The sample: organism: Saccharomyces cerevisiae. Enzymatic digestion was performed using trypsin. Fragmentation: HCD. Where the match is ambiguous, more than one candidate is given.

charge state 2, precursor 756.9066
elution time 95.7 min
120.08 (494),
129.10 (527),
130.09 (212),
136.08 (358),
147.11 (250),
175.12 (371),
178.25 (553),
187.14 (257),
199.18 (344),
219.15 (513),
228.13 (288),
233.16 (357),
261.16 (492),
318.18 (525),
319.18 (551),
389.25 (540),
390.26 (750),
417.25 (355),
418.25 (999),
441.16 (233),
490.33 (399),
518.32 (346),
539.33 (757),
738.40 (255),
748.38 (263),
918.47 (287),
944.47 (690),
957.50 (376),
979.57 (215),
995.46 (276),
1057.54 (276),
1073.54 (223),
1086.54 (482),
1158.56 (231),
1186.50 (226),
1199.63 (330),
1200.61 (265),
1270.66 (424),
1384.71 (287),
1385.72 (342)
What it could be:
1) KNALEEYIYTLR, very strong, 99%
Mods: none | Chemical formula: C69H109N17O21 | Matched intensity: 28% | Bonds covered: 7 of 11 | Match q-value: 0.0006 | Observed mass: 1511.799 Da | Order not fixed by the main ion series: E6-Y9, T10-L11
Peak identities: y1+ at 175.12 | y3+ at 389.25 | y7+ at 957.50 | y8+ at 1086.54 | y9+ at 1199.63 | y10+ at 1270.66 | y11+ at 1384.71 | b8-NH3+ at 944.47 | precursor-NH3++ at 748.38 | imm Y at 136.08 | y11+ isotope at 1385.72